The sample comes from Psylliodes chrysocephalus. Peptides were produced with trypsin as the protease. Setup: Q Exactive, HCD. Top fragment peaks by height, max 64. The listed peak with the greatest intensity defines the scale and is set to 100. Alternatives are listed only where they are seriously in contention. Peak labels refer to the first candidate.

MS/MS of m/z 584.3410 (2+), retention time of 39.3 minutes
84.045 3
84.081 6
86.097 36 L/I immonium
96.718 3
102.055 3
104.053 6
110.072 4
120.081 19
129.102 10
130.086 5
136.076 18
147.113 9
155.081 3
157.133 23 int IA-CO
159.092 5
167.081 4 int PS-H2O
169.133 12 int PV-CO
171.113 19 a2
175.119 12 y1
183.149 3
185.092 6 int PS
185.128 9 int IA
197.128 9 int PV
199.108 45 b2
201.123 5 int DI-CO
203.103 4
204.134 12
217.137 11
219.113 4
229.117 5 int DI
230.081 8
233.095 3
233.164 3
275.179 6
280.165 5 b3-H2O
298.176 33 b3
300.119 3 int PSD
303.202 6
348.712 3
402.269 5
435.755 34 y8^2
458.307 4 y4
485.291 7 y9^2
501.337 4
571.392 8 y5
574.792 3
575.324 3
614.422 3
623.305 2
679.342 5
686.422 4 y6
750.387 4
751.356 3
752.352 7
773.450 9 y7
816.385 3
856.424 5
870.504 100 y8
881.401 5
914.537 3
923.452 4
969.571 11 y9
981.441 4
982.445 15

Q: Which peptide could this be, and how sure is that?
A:
- TPVPSDIVIAR (prob. 0.99)

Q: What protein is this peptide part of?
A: C-1-tetrahydrofolate synthase, cytoplasmic (PSYICH_LOCUS15104, A0A9P0GLG2), residues 344 to 354.

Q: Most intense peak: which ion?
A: The signal at m/z 870.504 is annotated y8: the last 8 residues (PSDIVIAR), charge 1+.